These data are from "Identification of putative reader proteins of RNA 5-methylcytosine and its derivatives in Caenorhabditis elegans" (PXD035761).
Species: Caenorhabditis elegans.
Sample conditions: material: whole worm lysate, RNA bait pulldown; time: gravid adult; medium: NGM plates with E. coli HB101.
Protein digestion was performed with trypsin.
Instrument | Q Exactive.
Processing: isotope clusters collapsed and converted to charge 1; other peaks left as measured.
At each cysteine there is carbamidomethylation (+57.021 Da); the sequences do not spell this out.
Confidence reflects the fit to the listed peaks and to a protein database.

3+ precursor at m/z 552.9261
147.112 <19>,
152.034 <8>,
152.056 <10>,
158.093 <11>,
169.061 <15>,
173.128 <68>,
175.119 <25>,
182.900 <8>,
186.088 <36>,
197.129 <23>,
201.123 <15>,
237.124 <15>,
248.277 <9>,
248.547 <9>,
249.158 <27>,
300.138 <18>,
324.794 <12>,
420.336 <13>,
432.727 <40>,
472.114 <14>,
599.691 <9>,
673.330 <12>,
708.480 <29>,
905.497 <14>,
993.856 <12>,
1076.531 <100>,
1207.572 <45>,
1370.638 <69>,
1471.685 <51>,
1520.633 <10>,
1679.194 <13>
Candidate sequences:
1. GQTYMPDMSRPAFR 90%
Modifications: none | Cleavages seen: 6 of 13 | Protein's organism: Caenorhabditis elegans | Precursor neutral mass: 1655.756 Da | Order not fixed by the main ion series: G1-Q2, P6-D7, M8-F13
Fragment matches:
a2+: 158.093
b2-NH3+: 169.061
y1+: 175.119
b2+: 186.088
y7++: 432.727
y9+: 1076.531
y10+: 1207.572
y11+: 1370.638
y12+: 1471.685